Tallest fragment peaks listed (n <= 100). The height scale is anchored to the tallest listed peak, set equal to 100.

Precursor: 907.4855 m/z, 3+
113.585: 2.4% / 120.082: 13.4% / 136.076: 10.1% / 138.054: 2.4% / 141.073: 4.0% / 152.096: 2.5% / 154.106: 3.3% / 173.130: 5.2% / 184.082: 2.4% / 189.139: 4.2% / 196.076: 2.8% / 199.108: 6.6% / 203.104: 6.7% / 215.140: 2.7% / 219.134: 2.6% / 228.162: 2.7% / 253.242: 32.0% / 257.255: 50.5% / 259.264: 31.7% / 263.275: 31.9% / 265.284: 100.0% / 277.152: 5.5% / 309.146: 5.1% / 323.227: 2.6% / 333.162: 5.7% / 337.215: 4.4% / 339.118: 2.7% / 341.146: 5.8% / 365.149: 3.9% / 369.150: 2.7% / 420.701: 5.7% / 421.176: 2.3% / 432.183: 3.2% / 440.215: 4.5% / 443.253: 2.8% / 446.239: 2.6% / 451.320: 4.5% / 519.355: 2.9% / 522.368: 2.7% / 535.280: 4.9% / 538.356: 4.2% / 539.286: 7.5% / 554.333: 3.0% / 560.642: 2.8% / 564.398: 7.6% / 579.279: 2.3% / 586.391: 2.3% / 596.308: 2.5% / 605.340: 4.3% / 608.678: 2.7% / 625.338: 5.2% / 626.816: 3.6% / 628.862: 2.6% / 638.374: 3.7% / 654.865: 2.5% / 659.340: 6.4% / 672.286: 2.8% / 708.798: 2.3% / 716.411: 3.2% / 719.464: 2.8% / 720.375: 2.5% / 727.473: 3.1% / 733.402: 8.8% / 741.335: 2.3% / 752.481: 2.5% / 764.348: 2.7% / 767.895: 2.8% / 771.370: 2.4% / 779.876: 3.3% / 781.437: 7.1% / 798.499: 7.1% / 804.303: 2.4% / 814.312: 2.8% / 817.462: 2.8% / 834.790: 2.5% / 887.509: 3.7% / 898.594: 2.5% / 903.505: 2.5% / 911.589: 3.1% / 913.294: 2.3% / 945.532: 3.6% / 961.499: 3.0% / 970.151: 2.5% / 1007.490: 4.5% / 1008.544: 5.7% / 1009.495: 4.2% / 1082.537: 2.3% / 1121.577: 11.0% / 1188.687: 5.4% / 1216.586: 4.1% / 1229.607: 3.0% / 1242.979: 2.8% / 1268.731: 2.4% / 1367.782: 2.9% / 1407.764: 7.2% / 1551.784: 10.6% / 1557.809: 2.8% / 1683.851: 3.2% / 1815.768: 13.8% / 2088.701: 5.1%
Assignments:
| m/z | ion |
|---|---|
| 136.076 | Y immonium |
| 451.320 | y1+ |
| 564.398 | y2+ |
| 727.473 | y3+ |
| 733.402 | b4+ |
| 798.499 | y4+ |
| 911.589 | y5+ |
| 1121.577 | b7+ |
| 1551.784 | b11+ |
Proposed peptide: (tmtpro)-ADLEM(ox)QIESLTEELAYLK(tmtpro)
Est. probability: 90%
PTMs: a TMTpro tag on the N-terminus, oxidation on M5 and a TMTpro tag on K18
Molecular formula: C108[13C]14H200N22[15N]4O40S
Monoisotopic mass: 2719.4487 Da
Intensity explained: 10%
Backbone bonds with an ion: 8 of 17
Taxon: Homo sapiens
Order not shown by the fragments: A1-E4, M5-I7, E8-T11

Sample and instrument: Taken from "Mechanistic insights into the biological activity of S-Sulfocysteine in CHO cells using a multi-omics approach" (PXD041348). Taxonomy: Cricetulus griseus. Cleavage enzyme: trypsin. Data acquired on timsTOF Pro.